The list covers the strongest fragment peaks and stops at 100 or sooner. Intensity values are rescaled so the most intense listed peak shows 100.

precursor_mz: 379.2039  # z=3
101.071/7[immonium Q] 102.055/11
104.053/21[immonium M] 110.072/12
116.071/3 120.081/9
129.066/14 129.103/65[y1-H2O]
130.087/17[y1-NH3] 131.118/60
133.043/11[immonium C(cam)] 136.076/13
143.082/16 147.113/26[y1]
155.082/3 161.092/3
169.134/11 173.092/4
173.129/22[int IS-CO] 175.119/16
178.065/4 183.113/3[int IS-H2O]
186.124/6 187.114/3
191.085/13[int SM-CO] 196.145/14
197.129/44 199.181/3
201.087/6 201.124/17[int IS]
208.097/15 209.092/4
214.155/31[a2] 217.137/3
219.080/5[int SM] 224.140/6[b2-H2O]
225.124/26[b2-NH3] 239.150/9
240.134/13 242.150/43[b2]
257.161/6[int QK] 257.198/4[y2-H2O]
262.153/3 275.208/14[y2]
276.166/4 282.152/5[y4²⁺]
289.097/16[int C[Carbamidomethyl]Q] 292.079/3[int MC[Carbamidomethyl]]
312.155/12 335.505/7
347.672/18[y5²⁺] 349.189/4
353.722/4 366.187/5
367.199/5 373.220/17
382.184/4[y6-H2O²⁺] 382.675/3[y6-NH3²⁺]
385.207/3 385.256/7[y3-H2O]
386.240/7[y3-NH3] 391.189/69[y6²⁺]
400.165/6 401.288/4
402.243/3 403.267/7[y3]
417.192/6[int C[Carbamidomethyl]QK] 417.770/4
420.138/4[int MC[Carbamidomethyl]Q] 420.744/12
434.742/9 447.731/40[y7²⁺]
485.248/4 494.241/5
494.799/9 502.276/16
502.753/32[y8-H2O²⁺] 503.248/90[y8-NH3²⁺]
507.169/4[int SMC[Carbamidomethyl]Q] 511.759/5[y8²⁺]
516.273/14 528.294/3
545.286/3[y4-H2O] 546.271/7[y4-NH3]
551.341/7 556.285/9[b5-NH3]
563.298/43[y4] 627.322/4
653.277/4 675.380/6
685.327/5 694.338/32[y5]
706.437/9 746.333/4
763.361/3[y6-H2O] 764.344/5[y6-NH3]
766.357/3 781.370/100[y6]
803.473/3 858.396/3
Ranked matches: {"LQISMC[Carbamidomethyl]QKK": 0.99}
Mods: carbamidomethylation on C6 | Calculated monoisotopic mass: 1134.5889 Da | Precursor error: +0.8 ppm | Bond coverage: 8 of 8 | Protein's organism: Homo sapiens | Observed mass: 1134.590 Da

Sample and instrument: The sample was obtained from Homo sapiens. Proteolytic enzyme: trypsin. Method used for fragmentation: HCD.